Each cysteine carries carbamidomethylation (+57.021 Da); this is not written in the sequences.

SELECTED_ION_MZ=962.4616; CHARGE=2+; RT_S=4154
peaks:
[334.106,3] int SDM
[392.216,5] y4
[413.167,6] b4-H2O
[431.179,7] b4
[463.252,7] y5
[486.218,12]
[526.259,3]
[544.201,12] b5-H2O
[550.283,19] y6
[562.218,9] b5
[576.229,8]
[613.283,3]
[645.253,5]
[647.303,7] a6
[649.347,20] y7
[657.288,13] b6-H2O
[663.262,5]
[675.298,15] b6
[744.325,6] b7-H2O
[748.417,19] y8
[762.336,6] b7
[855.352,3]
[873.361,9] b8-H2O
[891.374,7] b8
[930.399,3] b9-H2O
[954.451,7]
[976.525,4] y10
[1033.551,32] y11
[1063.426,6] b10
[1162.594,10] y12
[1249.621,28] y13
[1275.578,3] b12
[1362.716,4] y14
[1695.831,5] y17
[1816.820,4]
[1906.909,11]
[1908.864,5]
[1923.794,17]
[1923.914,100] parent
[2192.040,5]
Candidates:
* EVSDMLSEGDIVVSASASK [high]
PTMs: none
Chemical formula: C79H134N20O33S
Bond coverage: 13 of 18
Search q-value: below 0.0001
Neutral mass: 1922.909 Da
Stretches of unproven order: E1-V2, S3-D4, S16-K19

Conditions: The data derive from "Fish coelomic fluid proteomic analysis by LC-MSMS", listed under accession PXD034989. Proteins were cut into peptides with trypsin. Spectra from timsTOF Pro.